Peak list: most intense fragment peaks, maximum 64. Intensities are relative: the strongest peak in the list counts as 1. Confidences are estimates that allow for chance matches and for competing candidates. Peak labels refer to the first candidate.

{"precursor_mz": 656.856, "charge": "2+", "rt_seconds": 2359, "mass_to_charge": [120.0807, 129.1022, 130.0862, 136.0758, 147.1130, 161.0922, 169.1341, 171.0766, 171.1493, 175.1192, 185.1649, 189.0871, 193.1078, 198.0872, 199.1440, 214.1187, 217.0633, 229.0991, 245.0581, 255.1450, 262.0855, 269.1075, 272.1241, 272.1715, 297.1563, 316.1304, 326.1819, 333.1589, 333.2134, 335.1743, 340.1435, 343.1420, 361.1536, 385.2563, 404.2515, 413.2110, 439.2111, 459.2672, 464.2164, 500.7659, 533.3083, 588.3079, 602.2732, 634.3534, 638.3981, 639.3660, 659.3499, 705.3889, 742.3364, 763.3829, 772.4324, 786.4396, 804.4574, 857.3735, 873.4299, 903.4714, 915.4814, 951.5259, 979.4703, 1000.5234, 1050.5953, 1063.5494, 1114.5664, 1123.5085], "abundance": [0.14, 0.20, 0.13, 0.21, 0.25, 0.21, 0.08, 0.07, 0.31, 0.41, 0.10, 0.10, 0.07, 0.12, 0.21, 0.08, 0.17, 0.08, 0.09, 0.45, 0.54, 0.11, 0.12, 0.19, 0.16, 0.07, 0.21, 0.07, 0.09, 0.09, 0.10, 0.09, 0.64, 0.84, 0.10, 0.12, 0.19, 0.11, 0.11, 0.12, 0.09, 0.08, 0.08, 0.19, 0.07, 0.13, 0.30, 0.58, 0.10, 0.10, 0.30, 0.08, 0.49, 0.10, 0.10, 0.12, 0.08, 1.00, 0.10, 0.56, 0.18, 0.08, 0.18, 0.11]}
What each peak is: y1 +R 175.1192, y4 +GQV 459.2672, y5 +E 588.3079, y6 +A 659.3499, y7 +L 772.4324, y8 +M 903.4714, y9 +P 1000.5234, y9++ 500.7659, y10 +N 1114.5664, b2 +VV 199.1440, a2 171.1493, internal NPM 343.1420
What it could be:
1. VVNPMLAEGQVR, 99%
Mods: none | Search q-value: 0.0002 | Precursor neutral mass: 1311.697 Da | Order not shown by the fragments: G9-V11
Probably co-isolated: HMAVYGTTEEDM[Oxidation]ALASVK, 3+, precursor 656.97. Ions: y1 147.1130, b2 269.1075, y3 333.2134, b3 340.1435, y4 404.2515, b4 439.2111, b5 602.2732, y9 979.4703

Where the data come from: Enzyme used for proteolysis: trypsin. The instrument in this experiment was Orbitrap Exploris 480; ions were fragmented by HCD.